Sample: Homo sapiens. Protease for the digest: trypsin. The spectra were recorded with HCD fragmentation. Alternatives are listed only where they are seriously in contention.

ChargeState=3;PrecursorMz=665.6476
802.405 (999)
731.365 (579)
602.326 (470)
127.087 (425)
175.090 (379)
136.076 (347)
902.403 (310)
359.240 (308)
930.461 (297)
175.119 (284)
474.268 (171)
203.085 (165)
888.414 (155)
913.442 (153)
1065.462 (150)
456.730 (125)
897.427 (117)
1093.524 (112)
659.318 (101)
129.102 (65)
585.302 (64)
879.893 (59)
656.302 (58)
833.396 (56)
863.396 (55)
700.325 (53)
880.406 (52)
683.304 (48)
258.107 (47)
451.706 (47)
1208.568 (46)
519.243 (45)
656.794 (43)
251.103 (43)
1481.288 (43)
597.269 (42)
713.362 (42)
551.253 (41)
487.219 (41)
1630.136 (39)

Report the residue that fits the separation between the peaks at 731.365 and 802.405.
The two peaks differ by 71.040; this matches alanine (A), residue mass 71.037.

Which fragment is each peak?
802.405 [y7], 731.365 [y6], 602.326 [y5], 175.090 [a2], 136.076 [Y immonium], 902.403 [b8], 359.240 [y3], 930.461 [y8], 175.119 [y1], 474.268 [y4], 203.085 [b2], 888.414 [y15-NH3++], 913.442 [y8-NH3], 1065.462 [b9], 456.730 [y8-H2O++], 1093.524 [y9], 659.318 [b6], 585.302 [y5-NH3], 258.107 [int QE], 451.706 [b8++], 1208.568 [y10], 597.269 [b10++], 713.362 [y6-H2O]

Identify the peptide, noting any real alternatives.
AMQEKAQDYQAEQDALR
Confidence in the match: very high
Also possible: none

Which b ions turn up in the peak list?
b2, b6, b8, b9 and b10.

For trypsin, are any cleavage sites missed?
1, after K5.

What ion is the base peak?
mz=802.405; ion=y7; description=the last 7 residues (AEQDALR), charge 1+